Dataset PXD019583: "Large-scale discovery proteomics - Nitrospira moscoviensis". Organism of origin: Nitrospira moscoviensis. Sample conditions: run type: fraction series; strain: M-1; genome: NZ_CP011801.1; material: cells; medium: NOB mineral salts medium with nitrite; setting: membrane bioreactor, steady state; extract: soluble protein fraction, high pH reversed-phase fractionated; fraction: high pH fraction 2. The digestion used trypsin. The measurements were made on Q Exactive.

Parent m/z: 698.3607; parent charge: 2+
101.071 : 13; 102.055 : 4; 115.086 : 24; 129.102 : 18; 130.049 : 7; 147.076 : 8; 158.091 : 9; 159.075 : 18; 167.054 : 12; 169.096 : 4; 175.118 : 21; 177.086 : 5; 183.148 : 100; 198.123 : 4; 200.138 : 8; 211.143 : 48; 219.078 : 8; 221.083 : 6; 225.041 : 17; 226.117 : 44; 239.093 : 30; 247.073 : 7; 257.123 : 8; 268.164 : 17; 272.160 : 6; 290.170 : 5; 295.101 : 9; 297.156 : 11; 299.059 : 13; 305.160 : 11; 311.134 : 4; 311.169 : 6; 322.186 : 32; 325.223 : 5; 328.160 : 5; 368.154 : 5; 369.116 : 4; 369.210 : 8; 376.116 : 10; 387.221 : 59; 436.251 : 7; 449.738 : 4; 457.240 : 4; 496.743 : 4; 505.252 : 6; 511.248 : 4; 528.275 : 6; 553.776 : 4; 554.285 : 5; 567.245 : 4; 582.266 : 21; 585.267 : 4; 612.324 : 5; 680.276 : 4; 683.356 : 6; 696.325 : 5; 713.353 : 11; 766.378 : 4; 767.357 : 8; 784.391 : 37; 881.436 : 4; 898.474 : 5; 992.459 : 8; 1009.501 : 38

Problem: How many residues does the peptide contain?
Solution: 14 amino acid residues.

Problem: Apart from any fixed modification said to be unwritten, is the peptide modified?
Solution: None to report.

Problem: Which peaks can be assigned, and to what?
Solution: 177.086 [y2 +GT], 290.170 [y3 +I], 387.221 [y4 +P], 200.138 [b2 +AK], 457.240 [b4 +EQ], 528.275 [b5 +A], 713.353 [b7 +GQ], 784.391 [b8 +A], 881.436 [b9 +P], 1009.501 [b10 +Q], 505.252 [b10++], 553.776 [b11++ +P], 102.055 [y1-H2O], 159.075 [y2-H2O], 272.160 [y3-H2O], 369.210 [y4-H2O], 311.169 [b3-H2O], 511.248 [b5-NH3], 696.325 [b7-NH3], 766.378 [b8-H2O], 767.357 [b8-NH3], 496.743 [b10-NH3++], 257.123 [QAG internal], 268.164 [PIG internal], 297.156 [QAP internal], 328.160 [AGQA internal], 436.251 [PQPI internal], 101.071 [immonium Q]

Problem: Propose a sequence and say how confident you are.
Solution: AKEQAGQAPQPIGT, probability 99%

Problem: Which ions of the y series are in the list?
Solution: y2, y3 and y4.

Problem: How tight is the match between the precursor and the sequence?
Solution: By calculation the m/z is 698.3650, which means an error of -6.1 ppm.

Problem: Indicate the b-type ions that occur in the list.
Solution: b2, b4, b5, b7, b8, b9, b10 and b11.